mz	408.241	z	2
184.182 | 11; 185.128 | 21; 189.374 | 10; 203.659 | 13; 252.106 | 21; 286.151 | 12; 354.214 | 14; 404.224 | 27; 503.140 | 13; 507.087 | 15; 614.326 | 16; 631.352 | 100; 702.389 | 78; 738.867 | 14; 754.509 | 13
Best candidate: IANLTQR
How sure: fairly high
Modified residues: none | Formula: C34H62N12O11 | Backbone bonds with an ion: 3 of 6 | Species: Chlorobaculum tepidum | Measured neutral mass: 814.467 Da | Residues whose order the peaks leave open: N3-L4, T5-R7
Matched peaks:
b2: 185.128
y2-NH3: 286.151
y3: 404.224
y5-NH3: 614.326
y5: 631.352
y6: 702.389

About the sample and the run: Sampled organism(s): Chlorobaculum tepidum TLS. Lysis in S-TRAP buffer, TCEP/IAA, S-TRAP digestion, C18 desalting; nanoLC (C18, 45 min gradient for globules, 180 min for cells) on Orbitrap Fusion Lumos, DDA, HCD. Recorded for this sample: material: extracellular sulfur globules; time: 40 hours post incubation. enzyme=trypsin. The fragmentation method was HCD.